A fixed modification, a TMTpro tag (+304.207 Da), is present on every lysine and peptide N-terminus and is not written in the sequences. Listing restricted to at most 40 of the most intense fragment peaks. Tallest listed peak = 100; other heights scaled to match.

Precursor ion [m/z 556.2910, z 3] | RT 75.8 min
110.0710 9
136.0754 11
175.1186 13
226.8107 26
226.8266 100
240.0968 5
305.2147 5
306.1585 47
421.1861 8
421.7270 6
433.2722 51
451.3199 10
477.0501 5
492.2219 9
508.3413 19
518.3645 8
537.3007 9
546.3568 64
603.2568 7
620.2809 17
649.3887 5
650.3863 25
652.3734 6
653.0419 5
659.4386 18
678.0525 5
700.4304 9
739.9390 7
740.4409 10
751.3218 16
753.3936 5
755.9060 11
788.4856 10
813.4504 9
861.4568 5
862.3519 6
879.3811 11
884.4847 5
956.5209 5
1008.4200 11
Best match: QLLEQMQADMR 0.99
Mods: only the fixed ones
Calculated mass: 1665.8503 Da
Neutral mass: 1665.851 Da
Stretches of unproven order: none
Explained peaks:
110.0710 9 n/a
136.0754 11 n/a
175.1186 13 y1+
226.8107 26 n/a
226.8266 100 n/a
240.0968 5 n/a
305.2147 5 whole tag
306.1585 47 y2+
421.1861 8 y3+
421.7270 6 n/a
433.2722 51 b1+
451.3199 10 n/a
477.0501 5 n/a
492.2219 9 y4+
508.3413 19 n/a
518.3645 8 a2+
537.3007 9 n/a
546.3568 64 b2+
603.2568 7 y5-NH3+
620.2809 17 y5+
649.3887 5 n/a
650.3863 25 n/a
652.3734 6 n/a
653.0419 5 n/a
659.4386 18 b3+
678.0525 5 n/a
700.4304 9 n/a
739.9390 7 n/a
740.4409 10 n/a
751.3218 16 y6+
753.3936 5 n/a
755.9060 11 n/a
788.4856 10 b4+
813.4504 9 n/a
861.4568 5 n/a
862.3519 6 y7-NH3+
879.3811 11 y7+
884.4847 5 n/a
956.5209 5 n/a
1008.4200 11 y8+

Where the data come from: Protein cleavage by trypsin. Data acquired on Orbitrap Fusion Lumos.